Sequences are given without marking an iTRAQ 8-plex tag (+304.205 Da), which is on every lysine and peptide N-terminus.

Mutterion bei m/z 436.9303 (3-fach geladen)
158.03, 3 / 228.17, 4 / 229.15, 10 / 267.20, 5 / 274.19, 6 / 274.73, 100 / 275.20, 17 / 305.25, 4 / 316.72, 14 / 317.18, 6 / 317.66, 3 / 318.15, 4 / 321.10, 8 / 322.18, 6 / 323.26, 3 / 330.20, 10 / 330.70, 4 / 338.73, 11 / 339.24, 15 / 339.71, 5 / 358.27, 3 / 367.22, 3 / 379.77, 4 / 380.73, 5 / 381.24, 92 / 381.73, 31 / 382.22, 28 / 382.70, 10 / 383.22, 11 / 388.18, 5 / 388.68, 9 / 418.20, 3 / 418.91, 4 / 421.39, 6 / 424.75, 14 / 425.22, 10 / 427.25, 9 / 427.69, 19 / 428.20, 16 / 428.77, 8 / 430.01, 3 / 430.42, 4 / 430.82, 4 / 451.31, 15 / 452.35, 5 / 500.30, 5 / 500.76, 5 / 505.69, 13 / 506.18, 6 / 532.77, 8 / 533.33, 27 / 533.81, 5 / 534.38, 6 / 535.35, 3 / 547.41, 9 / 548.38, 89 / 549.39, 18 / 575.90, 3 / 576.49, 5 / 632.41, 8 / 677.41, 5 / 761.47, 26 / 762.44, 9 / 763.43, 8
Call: GDRGAPK, probability 75%; something unlisted, probability 25%
Measured neutral mass: 1307.769 Da
Peak assignments:
274.73  y2²⁺
381.24  b5²⁺
548.38  y2
761.47  b5
549.39  y2 M+1
451.31  y1
316.72  y6³⁺
338.73  y4²⁺
762.44  b5 M+1
452.35  y1 M+1

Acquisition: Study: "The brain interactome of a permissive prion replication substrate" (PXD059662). The sample material stems from Mus musculus. Transcardiac 2% formaldehyde perfusion crosslinking; brain lysate immunoprecipitation with anti-PrP Fab (HuM-D18) beads; acid elution, TCEP reduction, 4-vinylpyridine alkylation, trypsin digestion, iTRAQ 8-plex labelling, C18 cleanup; LC-MS/MS on Orbitrap Fusion. Conditions of this sample: material: brain; treatment: in vivo formaldehyde crosslinking (transcardiac perfusion); extract: anti-PrP immunoprecipitation eluate (HuM-D18 Fab), tryptic peptides. The protease used was trypsin. Fragmentation was carried out by CID, with Orbitrap Fusion as the instrument. Expect fragment mass errors of up to 0.5 m/z.